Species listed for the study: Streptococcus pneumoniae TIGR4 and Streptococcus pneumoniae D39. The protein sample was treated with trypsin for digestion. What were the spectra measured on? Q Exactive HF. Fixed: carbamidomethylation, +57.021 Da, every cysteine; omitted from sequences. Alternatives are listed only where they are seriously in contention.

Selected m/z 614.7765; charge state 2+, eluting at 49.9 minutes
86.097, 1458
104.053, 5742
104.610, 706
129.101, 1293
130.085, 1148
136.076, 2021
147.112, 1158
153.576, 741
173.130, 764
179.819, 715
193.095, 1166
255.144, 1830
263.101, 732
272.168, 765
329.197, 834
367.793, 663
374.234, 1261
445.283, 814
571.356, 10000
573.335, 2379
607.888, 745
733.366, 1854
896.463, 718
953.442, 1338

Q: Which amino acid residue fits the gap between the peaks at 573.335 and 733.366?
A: A residue mass of 160.031, that of cysteine (C) with carbamidomethylation, matches the observed gap of 160.031.

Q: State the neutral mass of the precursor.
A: Mass (neutral) 1227.538 Da, computed as (m/z − 1.00728) × 2.

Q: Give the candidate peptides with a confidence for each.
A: {"SGMGYCGAANLK": 0.99}

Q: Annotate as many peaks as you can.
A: {"y1": 147.112, "y3": 374.234, "y4": 445.283, "y6": 573.335, "y7": 733.366, "y9": 953.442, "y1-18": 129.101, "y1-17": 130.085, "imm L/I": 86.097, "imm M": 104.053, "imm Y": 136.076}

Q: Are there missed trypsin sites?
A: It has none.